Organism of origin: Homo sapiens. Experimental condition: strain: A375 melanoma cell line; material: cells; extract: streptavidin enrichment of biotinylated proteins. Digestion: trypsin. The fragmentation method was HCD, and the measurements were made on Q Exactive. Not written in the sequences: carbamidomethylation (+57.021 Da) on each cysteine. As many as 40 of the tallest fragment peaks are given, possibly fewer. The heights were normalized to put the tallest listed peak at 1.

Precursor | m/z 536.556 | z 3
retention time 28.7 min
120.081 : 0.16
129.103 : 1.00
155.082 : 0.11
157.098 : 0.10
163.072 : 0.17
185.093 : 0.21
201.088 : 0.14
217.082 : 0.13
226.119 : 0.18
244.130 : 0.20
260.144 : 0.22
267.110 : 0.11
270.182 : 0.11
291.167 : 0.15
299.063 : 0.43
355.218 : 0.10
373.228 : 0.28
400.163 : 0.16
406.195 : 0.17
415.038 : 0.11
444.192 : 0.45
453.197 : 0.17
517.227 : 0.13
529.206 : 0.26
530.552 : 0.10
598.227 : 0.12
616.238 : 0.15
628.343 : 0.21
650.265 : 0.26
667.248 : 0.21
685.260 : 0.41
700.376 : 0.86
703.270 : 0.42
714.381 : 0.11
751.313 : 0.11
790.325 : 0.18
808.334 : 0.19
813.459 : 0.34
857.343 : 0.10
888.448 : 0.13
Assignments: 163.072 (y2 +SG) | 291.167 (y3 +K) | 406.195 (y4 +D) | 650.265 (y6 +DE) | 751.313 (y7 +T) | 808.334 (y8 +G) | 453.197 (y9^2 +P) | 400.163 (b3 +FDH) | 529.206 (b4 +E) | 616.238 (b5 +S) | 703.270 (b6 +S) | 857.343 (b8 +PG) | 517.227 (y5-H2O) | 790.325 (y8-H2O) | 444.192 (y9-H2O^2) | 598.227 (b5-H2O) | 685.260 (b6-H2O) | 530.552 (prec-H2O^3) | 155.082 (int PG) | 157.098 (int SP-CO) | 185.093 (int SP) | 217.082 (int ES) | 244.130 (int DK) | 267.110 (int HE) | 120.081 (immonium F)
Putative peptide: FDHESSPGTDEDKSG
ID confidence: confident, 99%
Modifications: none
Theoretical neutral mass: 1606.6383 Da
Explained intensity: 51%
Protein match: Peptidyl-prolyl cis-trans isomerase G (PPIG, Q13427)
Position in protein: 740-754
Species: Homo sapiens
Neutral mass: 1606.646 Da